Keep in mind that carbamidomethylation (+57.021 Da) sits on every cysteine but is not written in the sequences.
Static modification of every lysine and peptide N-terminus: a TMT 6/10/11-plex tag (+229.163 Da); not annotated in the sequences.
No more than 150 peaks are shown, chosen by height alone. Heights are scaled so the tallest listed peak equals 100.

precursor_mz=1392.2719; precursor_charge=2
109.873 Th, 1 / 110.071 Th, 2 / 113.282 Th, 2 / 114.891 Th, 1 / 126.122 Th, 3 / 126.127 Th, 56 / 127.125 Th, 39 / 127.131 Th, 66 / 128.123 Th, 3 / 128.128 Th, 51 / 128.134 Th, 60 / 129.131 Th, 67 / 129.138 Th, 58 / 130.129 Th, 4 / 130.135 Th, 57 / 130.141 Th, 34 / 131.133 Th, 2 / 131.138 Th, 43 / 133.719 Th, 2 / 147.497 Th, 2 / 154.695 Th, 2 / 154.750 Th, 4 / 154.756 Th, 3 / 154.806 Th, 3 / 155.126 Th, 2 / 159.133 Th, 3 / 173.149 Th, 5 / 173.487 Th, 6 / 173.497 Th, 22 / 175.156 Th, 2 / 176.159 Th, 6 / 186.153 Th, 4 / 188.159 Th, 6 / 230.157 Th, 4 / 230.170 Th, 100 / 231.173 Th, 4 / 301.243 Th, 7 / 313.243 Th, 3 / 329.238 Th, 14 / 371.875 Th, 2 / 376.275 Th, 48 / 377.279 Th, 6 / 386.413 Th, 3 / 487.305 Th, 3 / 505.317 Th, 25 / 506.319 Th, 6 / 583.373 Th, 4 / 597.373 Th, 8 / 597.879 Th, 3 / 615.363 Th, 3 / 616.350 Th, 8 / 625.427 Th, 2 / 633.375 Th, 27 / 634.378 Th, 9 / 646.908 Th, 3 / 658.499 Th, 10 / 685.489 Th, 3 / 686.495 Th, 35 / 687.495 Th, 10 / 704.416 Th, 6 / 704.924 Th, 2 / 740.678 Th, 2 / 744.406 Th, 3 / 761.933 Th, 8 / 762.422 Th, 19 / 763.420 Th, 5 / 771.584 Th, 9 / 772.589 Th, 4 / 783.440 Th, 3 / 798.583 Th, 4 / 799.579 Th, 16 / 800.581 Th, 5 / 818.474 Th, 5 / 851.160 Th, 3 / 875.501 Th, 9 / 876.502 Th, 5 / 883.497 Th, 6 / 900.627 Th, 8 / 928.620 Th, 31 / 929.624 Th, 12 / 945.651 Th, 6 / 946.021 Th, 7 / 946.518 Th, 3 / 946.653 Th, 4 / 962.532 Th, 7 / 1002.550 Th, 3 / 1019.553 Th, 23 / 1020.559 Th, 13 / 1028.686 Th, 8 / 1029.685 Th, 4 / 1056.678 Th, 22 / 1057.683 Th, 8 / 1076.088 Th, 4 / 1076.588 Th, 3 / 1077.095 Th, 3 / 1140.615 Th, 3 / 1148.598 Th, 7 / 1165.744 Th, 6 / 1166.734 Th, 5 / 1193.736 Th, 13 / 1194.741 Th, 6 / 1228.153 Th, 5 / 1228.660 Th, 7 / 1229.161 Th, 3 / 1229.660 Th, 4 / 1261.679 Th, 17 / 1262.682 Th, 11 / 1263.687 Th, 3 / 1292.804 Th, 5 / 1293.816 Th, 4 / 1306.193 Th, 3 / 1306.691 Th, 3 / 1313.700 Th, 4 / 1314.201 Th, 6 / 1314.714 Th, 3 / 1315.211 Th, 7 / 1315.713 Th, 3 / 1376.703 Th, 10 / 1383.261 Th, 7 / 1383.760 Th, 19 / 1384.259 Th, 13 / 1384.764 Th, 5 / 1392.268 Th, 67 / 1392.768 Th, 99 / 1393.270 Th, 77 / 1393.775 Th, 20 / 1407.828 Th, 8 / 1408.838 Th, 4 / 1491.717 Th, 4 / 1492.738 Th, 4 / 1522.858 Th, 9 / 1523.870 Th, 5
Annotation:
110.071 imm H
126.122 reporter ion
126.127 reporter ion
127.125 reporter ion
127.131 reporter ion
128.123 reporter ion
128.128 reporter ion
128.134 reporter ion
129.131 reporter ion
129.138 reporter ion
130.129 reporter ion
130.135 reporter ion
130.141 reporter ion
131.133 reporter ion
131.138 reporter ion
230.170 cleaved tag
231.173 cleaved tag 13C
301.243 a(1)
329.238 b(1)
376.275 y(1)
377.279 y(1) 13C
487.305 y(2)-H2O
505.317 y(2)
506.319 y(2) 13C
615.363 y(3)-H2O
616.350 y(3)-NH3
633.375 y(3)
634.378 y(3) 13C
658.499 a(2)
686.495 b(2)
687.495 b(2) 13C
744.406 y(4)-H2O
761.933 b(9) 2+
762.422 y(4)
763.420 y(4) 13C
771.584 a(3)
772.589 a(3) 13C
799.579 b(3)
800.581 b(3) 13C
818.474 b(10) 2+
875.501 y(5)
876.502 y(5) 13C
900.627 a(4)
928.620 b(4)
929.624 b(4) 13C
946.021 b(13)-H2O 2+
946.518 b(13)-H2O 2+ 13C
962.532 y(6)
1002.550 b(14)-H2O 2+
1019.553 y(7)
1020.559 y(7) 13C
1028.686 a(5)
1029.685 a(5) 13C
1056.678 b(5)
1057.683 b(5) 13C
1076.088 b(15) 2+
1076.588 b(15) 2+ 13C
1077.095 b(15) 2+ 13C2
1148.598 y(8)
1165.744 a(6)
1193.736 b(6)
1194.741 b(6) 13C
1228.153 y(17) 2+
1228.660 y(17) 2+ 13C
1229.161 y(17) 2+ 13C2
1229.660 y(17) 2+ 13C3
1261.679 y(9)
1262.682 y(9) 13C
1263.687 y(9) 13C2
1292.804 b(7)
1293.816 b(7) 13C
1376.703 y(10)
1383.261 precursor-H2O 2+
1383.760 precursor-NH3 2+
1384.259 precursor-NH3 2+ 13C
1384.764 precursor-NH3 2+ 13C2
1392.268 precursor 2+
1392.768 precursor 2+ 13C
1393.270 precursor 2+ 13C2
1393.775 precursor 2+ 13C3
1407.828 b(8)
1408.838 b(8) 13C
1522.858 b(9)
1523.870 b(9) 13C
Peptide: VKLEQHVDDLEGSLEQEK
Match confidence: 99%
Could also be: none
Modifications: only the fixed ones
Monoisotopic mass: 2782.5321 Da
Bonds covered: 17 of 17
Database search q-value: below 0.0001

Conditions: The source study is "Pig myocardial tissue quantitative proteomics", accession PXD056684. Organism: Sus scrofa domesticus. Myocardial proteins were digested with trypsin on 30K filters and labelled with TMT10plex. Peptides were separated on a 50 cm C18 nano-column with a 300 min gradient and analysed on an Orbitrap Fusion by DDA with HCD fragmentation. The digestion used trypsin. Instrument = Orbitrap Fusion; fragmentation = HCD.